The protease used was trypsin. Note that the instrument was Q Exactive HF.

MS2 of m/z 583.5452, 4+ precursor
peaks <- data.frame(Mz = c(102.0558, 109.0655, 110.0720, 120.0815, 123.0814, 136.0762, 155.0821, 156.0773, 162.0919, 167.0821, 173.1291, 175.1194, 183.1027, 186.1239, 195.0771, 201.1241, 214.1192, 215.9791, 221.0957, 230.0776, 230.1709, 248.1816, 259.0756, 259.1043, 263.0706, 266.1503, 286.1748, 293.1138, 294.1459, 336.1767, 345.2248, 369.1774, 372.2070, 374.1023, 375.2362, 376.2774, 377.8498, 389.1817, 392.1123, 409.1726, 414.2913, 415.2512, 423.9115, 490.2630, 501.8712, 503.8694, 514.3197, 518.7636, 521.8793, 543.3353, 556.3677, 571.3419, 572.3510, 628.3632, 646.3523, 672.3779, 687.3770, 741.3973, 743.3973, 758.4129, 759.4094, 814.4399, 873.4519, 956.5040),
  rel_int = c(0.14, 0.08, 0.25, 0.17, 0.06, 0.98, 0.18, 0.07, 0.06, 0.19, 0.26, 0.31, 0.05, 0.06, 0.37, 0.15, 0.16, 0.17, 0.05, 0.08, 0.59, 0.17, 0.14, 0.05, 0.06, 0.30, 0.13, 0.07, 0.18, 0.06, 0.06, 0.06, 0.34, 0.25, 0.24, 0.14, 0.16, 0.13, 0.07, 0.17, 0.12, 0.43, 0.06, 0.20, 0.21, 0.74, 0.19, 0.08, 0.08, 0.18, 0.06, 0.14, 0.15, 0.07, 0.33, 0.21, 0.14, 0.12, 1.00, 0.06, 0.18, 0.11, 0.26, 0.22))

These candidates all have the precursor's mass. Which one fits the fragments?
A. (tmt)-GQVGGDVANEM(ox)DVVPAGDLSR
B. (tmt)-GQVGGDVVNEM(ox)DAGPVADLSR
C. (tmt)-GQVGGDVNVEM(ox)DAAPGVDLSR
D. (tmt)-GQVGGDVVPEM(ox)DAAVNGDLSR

The answer is (tmt)-GQVGGDVNVEM(ox)DAAPGVDLSR, option C. Totals of matched b and y ions: 9 for A, 9 for B, 12 for C and 8 for D.

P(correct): 0.98
What each peak is:
ion	m/z
imm E	102.0558
y1	175.1194
int VGG	214.1192
int GGD	230.0776
cleaved tag	230.1709
int PGVD	369.1774
y7++	372.2070
int EM(ox)D-H2O	374.1023
y3	375.2362
int EM(ox)D	392.1123
b2	415.2512
y4	490.2630
b3	514.3197
b4	571.3419
b5	628.3632
y6	646.3523
b6	743.3973
y8	814.4399
b8	956.5040